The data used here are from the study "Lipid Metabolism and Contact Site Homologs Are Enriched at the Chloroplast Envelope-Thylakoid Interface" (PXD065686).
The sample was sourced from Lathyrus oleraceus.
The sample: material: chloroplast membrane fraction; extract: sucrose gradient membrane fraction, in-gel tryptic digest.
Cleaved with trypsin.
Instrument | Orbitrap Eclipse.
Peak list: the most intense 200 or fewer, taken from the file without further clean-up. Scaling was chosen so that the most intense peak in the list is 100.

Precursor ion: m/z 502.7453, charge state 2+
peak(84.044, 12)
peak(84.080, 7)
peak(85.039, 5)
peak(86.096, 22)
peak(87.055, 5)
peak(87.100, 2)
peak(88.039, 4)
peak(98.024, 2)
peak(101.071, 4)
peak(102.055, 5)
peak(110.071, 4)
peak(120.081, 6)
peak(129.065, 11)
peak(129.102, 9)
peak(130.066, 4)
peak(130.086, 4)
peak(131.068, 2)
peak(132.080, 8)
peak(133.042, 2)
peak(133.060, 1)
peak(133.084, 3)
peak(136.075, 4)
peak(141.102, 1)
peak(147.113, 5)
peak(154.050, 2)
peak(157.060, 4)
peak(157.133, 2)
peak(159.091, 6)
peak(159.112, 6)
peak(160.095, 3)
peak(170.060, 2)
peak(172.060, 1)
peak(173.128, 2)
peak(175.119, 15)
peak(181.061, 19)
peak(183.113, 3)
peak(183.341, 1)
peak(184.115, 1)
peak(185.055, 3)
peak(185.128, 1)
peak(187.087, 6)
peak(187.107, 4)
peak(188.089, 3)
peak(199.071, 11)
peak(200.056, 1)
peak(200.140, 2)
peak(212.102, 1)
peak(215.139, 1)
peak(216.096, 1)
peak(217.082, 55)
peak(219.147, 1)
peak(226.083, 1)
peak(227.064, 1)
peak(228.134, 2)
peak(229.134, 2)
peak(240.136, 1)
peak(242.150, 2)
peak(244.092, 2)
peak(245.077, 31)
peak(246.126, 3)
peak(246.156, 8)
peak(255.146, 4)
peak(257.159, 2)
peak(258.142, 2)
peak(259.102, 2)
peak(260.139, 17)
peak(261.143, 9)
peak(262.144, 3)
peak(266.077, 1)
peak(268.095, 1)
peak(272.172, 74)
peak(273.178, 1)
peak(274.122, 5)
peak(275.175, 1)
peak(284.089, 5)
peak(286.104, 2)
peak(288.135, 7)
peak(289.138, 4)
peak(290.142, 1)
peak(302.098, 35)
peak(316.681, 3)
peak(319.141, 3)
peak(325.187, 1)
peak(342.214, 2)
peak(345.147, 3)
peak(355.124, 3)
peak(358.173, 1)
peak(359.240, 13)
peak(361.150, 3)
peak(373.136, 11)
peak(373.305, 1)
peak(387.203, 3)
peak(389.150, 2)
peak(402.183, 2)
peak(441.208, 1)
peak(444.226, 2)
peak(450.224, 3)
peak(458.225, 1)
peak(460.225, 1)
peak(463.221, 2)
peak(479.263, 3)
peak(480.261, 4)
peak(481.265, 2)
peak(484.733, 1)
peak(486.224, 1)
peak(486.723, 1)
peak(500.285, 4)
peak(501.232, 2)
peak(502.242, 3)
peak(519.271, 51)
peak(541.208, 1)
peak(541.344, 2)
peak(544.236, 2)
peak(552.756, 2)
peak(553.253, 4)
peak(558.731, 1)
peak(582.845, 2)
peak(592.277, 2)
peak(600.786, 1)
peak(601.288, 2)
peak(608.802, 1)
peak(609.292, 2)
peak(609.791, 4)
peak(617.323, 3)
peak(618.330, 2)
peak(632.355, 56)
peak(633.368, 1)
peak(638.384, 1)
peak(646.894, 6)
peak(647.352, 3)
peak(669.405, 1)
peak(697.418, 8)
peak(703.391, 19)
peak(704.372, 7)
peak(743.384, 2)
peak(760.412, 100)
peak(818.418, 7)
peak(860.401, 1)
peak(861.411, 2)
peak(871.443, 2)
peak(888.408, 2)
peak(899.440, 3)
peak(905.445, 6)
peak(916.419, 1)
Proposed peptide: DEGALC[+57.0215]LAR, very strong, 99%
Modifications: carbamidomethylation on C6; Chemical formula: C40H69N13O15S; Bond coverage: 7 of 8; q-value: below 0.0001; Species: Pisum sativum
Assigned peaks: 760.412 is y7, 632.355 is y5, 217.082 is a2, 519.271 is y4, 302.098 is b3, 245.077 is b2, 86.096 is immonium L/I, 703.391 is y6, 260.139 is y4^2, 175.119 is y1, 359.240 is y3, 84.044 is immonium E-H2O, 129.065 is int GA, 373.136 is b4, 246.156 is y2, 274.122 is int LC[+57.0215], 284.089 is b3-H2O, 102.055 is immonium E, 88.039 is a1, 101.071 is int GA-CO, 355.124 is b4-H2O, 316.681 is y5^2, 246.126 is int LC[+57.0215]-CO, 342.214 is y3-NH3, 157.133 is int AL-CO, 133.042 is immonium C(cam), 743.384 is y7-NH3, 871.443 is y8-H2O, 87.100 is immonium L/I isotope, 402.183 is int GALC[+57.0215], 242.150 is int GAL, 486.224 is b5, 227.064 is b2-H2O, 458.225 is a5, 185.128 is int AL